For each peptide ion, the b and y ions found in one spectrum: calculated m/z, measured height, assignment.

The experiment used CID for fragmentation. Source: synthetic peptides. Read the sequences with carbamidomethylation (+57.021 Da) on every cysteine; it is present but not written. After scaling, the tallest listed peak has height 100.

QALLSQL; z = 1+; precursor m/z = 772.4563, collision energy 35
260.160 10 y2
313.187 34 b3
347.193 32 y3
426.271 50 b4
460.277 68 y4
513.303 45 b5
573.361 91 y5
641.362 100 b6
644.398 3 y6

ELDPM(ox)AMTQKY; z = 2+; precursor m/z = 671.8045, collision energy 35
243.134 4 b2
310.176 33 y2
358.161 20 b3
371.184 1 y6^2
438.235 10 y3
444.701 10 y7^2
455.214 6 b4
493.228 100 y8^2
539.282 56 y4
550.741 33 y9^2
581.268 76 b10^2
602.249 3 b5
607.283 4 y10^2
741.360 15 y6
804.327 27 b7
888.395 8 y7
905.374 6 b8
985.448 46 y8
1033.433 23 b9
1100.475 18 y9
1161.528 16 b10

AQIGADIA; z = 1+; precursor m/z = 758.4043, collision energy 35
313.187 2 b3
370.208 1 b4
441.246 5 b5
446.225 3 y5
556.273 20 b6
559.309 25 y6
669.357 100 b7

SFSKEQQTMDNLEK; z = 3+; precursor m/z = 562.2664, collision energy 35
235.108 10 b2
276.155 1 y2
418.201 3 b7^2
425.702 3 y7^2
468.725 5 b8^2
489.732 3 y8^2
503.282 2 y4
534.245 5 b9^2
553.761 7 y9^2
618.309 8 y5
682.330 3 y11^2
705.322 2 b12^2
707.336 2 b6
725.846 100 y12^2
749.350 9 y6
769.843 1 b13^2
799.380 2 y13^2
835.394 2 b7
850.398 8 y7

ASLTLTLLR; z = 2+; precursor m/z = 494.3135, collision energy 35
159.076 4 b2
175.119 9 y1
272.160 4 b3
288.203 30 y2
373.208 30 b4
401.287 32 y3
415.279 49 y7^2
458.795 11 y8^2
502.335 100 y4
587.340 13 b6
615.419 66 y5
700.424 13 b7
716.466 81 y6
813.508 9 b8
829.551 28 y7

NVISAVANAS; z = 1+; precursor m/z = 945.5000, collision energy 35
461.235 1 y5
485.272 2 b5
584.340 16 b6
619.305 3 y7
655.377 6 b7
732.389 2 y8
769.420 12 b8
840.457 100 b9

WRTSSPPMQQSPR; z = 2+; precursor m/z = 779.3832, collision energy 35
272.172 6 y2
343.188 21 b2
359.204 6 y3
406.706 4 b7^2
422.211 2 y7^2
444.235 4 b3
470.737 11 y8^2
472.226 2 b8^2
487.262 6 y4
514.253 2 y9^2
531.267 6 b4
536.256 4 b9^2
557.769 4 y10^2
600.285 9 b10^2
608.293 4 y11^2
615.321 11 y5
618.299 30 b5
643.801 4 b11^2
686.344 11 y12^2
692.327 6 b12^2
715.352 28 b6
746.361 8 y6
843.414 13 y7
940.467 100 y8
943.445 13 b8
1027.499 25 y9
1071.504 15 b9
1114.531 26 y10
1199.563 17 b10
1215.579 64 y11
1286.595 15 b11
1383.647 4 b12

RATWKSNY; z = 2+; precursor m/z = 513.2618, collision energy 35
182.081 11 y1
228.146 3 b2
296.124 9 y2
322.187 2 b5^2
329.193 11 b3
349.169 2 y5^2
365.703 29 b6^2
383.156 9 y3
399.693 4 y6^2
422.725 32 b7^2
435.211 2 y7^2
515.273 6 b4
643.367 100 b5
697.330 5 y5
730.399 20 b6
798.378 4 y6
844.442 11 b7
869.415 3 y7

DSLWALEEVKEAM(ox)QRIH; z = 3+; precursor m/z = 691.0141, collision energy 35
316.150 3 b3
386.200 1 y6^2
502.230 6 b4
514.769 2 y8^2
553.320 3 y4
564.303 4 y9^2
573.267 5 b5
586.303 14 b10^2
628.824 5 y10^2
650.825 3 b11^2
700.356 2 y5
749.888 44 y12^2
759.861 1 b13^2
771.393 2 y6
785.406 98 y13^2
815.393 2 b7
878.446 100 y14^2
900.436 2 y7
901.941 2 b15^2
934.988 14 y15^2
944.436 3 b8
958.483 13 b16^2

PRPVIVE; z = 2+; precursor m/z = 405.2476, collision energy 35
148.060 45 y1
247.129 53 y2
254.161 15 b2
282.187 6 b5^2
331.721 65 b6^2
356.721 2 y6^2
360.213 6 y3
450.282 8 b4
556.334 12 y5
563.366 100 b5
662.435 100 b6